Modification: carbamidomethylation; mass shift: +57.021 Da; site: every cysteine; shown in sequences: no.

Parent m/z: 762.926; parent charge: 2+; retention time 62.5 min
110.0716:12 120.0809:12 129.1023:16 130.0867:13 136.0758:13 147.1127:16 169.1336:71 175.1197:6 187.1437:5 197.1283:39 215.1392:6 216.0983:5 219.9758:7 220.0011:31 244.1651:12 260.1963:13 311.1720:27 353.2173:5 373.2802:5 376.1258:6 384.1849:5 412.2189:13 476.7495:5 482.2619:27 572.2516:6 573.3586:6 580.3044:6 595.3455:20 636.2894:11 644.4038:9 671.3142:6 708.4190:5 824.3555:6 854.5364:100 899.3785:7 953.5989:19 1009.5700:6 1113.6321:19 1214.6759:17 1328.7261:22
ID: PVNTCVPIAAEILK, 99%
Mods: only the fixed ones
Theoretical neutral mass: 1523.8382 Da
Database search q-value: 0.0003
Species: Drosophila melanogaster
Specificity: one end was not made by the enzyme
Residues the ladder does not order: P1-V2, P7-I8, A10-E11
What each peak is: 147.1127: y1, 260.1963: y2, 373.2802: y3, 573.3586: y5, 644.4038: y6, 854.5364: y8, 953.5989: y9, 1113.6321: y10, 1214.6759: y11, 1328.7261: y12, 197.1283: b2, 311.1720: b3, 412.2189: b4, 572.2516: b5, 671.3142: b6, 129.1023: y1-H2O, 130.0867: y1-NH3, 169.1336: a2, 216.0983: int(NT), 353.2173: int(PIAA), 376.1258: int(NTC), 482.2619: int(PIAAE), 595.3455: int(PIAAEI)

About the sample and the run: This sample is of Drosophila melanogaster origin. Experimental condition: material: flight muscle. Cleaved with trypsin. Fragmentation by HCD; spectra measured on Q Exactive HF.